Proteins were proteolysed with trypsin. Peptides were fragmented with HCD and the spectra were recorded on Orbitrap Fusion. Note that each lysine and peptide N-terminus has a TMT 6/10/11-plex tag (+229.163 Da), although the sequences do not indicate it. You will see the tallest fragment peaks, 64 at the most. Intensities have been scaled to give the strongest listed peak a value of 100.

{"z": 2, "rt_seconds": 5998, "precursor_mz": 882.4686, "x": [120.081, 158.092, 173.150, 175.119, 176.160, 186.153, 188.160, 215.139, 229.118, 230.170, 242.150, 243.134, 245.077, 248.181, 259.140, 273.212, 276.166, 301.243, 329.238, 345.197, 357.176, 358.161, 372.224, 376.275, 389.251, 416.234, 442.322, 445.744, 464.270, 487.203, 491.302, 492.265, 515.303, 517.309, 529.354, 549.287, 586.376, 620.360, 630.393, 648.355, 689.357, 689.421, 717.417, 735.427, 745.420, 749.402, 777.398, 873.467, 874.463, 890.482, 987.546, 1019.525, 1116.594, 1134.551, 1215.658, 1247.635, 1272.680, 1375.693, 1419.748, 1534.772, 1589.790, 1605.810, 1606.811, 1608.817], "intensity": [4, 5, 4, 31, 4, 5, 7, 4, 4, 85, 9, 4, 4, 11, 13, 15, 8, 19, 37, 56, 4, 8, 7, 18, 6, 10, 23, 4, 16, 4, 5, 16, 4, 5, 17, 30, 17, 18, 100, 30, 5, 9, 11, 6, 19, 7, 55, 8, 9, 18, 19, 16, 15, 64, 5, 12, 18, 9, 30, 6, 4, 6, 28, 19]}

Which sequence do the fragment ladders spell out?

The neutral mass calculated from the precursor m/z 882.4686 and charge 2+ is 1762.923 Da.

y series, C-terminal end first, starting from the mass of water plus a proton (19.018):
y1 175.119: +156.101 = R
y2 276.166: +101.047 = T
y3 389.251: +113.085 = L/I
y4 517.309: +128.058 = Q
y5 630.393: +113.084 = L/I
y6 745.420: +115.027 = D
y7 874.463: +129.043 = E
y8 987.546: +113.083 = L/I
y9 1116.594: +129.048 = E
y10 1215.658: +99.064 = V
y11 1272.680: +57.022 = G
y12 1419.748: +147.068 = F
Intact peptide (MH+) less the final y ion: 344.18 = D with the terminal +229.16

For the b series, read from the N-terminus and start from a proton (1.007):
b1 345.197: +344.190 = D with the terminal +229.16
b2 492.265: +147.068 = F
b3 549.287: +57.022 = G
b4 648.355: +99.068 = V
b5 777.398: +129.043 = E
b6 890.482: +113.084 = L/I
b7 1019.525: +129.043 = E
b8 1134.551: +115.026 = D
b9 1247.635: +113.084 = L/I
b10 1375.693: +128.058 = Q
MH+ minus water minus the last b ion: 370.23 = an open gap

The peptide in the match is DFGVELEDLQITR, at 1762.930 Da by calculation. Note that the steps do not separate L from I.

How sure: high
Interpreted peaks: 120.081 (Imm-F), 158.092 (y1-NH3), 175.119 (y1), 215.139 (internal IT), 229.118 (internal VE), 230.170 (tag ion), 242.150 (internal LQ), 243.134 (internal EL), 245.077 (internal ED), 259.140 (y2-NH3), 276.166 (y2), 345.197 (b1), 357.176 (internal DLQ), 358.161 (internal LED), 372.224 (y3-NH3), 389.251 (y3), 464.270 (a2), 487.203 (internal ELED), 492.265 (b2), 517.309 (y4), 549.287 (b3), 620.360 (a4), 630.393 (y5), 648.355 (b4), 745.420 (y6), 749.402 (a5), 777.398 (b5), 873.467 (precursor-H2O++), 874.463 (y7), 890.482 (b6), 987.546 (y8), 1019.525 (b7), 1116.594 (y9), 1134.551 (b8), 1215.658 (y10), 1247.635 (b9), 1272.680 (y11), 1375.693 (b10), 1419.748 (y12)